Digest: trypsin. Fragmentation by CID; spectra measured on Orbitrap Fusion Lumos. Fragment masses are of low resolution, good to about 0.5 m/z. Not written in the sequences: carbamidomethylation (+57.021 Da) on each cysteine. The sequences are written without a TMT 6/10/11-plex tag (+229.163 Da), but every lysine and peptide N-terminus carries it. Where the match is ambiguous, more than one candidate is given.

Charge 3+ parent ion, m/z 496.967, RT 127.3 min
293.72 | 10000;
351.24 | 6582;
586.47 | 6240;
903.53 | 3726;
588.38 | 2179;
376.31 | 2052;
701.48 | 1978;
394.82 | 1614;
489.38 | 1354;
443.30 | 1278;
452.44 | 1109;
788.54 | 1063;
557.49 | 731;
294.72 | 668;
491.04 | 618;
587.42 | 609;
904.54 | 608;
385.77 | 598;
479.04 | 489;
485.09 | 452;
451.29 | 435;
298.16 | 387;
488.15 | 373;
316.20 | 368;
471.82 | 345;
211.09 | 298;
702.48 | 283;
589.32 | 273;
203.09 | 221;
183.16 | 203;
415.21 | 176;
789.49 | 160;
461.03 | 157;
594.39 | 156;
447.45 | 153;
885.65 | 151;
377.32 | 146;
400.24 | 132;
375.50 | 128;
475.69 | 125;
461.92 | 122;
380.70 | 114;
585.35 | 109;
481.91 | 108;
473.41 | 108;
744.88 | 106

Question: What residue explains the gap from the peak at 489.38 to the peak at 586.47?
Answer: A gap of 97.09 fits proline (P), residue mass 97.05.

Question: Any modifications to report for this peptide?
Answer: The answer is no.

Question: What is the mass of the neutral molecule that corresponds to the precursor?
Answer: By the relation M = (m/z − 1.00728) × 3, M is 1487.879 Da.

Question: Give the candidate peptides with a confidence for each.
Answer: CVVLSDPLK
How sure: 0.99
Close rivals: none

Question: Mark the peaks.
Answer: 293.72 -> y_3 2+; 351.24 -> y_4 2+ or b_4 2+; 376.31 -> y_1; 377.32 -> y_1 M+1; 394.82 -> y_5 2+ or b_5 2+; 443.30 -> b_6-H2O 2+; 451.29 -> y_6 2+; 452.44 -> b_6 2+; 489.38 -> y_2; 491.04 -> parent-H2O 3+; 557.49 -> b_8 2+; 586.47 -> y_3; 587.42 -> y_3 M+1; 588.38 -> b_3; 589.32 -> b_3 M+1; 701.48 -> y_4 or b_4; 788.54 -> y_5 or b_5; 903.53 -> b_6; 904.54 -> b_6 M+1

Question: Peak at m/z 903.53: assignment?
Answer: The peak at m/z 903.53 comes from b_6, that is, the first 6 residues (CVVLSD), charge 1+.

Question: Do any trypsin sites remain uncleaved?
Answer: Missed sites: 0.